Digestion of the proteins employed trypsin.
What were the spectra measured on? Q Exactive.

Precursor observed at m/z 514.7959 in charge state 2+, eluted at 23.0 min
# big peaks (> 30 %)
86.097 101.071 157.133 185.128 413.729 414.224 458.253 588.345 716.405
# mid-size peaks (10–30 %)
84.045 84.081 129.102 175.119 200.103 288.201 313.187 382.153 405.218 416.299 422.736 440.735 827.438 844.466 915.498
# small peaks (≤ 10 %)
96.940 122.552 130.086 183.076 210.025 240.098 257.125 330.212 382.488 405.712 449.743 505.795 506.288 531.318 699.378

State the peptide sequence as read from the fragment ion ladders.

In neutral form, the 2+ precursor at m/z 514.7959 has a mass of 1027.577 Da.

The y ladder begins at 19.018 (water plus a proton) and is read from the C-terminus:
y1 175.119: +156.101 = R
y2 288.201: +113.082 = L/I
y3 416.299: +128.098 = K
y4 531.318: +115.019 = D
y5 588.345: +57.027 = G
y6 716.405: +128.060 = Q
y7 844.466: +128.061 = Q
y8 915.498: +71.032 = A
Difference between MH+ and the last y ion: 113.09 = L/I

We read the b series from the N-terminus, starting from a proton (1.007):
b2 185.128: +184.121 = a gap, perhaps A + L/I
b3 313.187: +128.059 = Q

The matching sequence is IAQQGDKIR, which has a calculated mass of 1027.577 Da. The ladders do not distinguish L from I.

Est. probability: 99%
Labelled peaks: 175.12 (y_1 +R), 288.20 (y_2 +I), 416.30 (y_3 +K), 531.32 (y_4 +D), 588.35 (y_5 +G), 716.41 (y_6 +Q), 844.47 (y_7 +Q), 422.74 (y_7^2+), 915.50 (y_8 +A), 458.25 (y_8^2+), 185.13 (b_2 +IA), 313.19 (b_3 +Q), 699.38 (y_6-17), 827.44 (y_7-17), 413.73 (y_7-18^2+), 414.22 (y_7-17^2+), 449.74 (y_8-17^2+), 157.13 (a_2), 505.80 (precursor-18^2+), 506.29 (precursor-17^2+), 200.10 (internal AQ), 257.13 (internal QQ), 84.05 (imm. Q-17), 84.08 (imm. K-17), 86.10 (imm. L/I), 101.07 (imm. Q)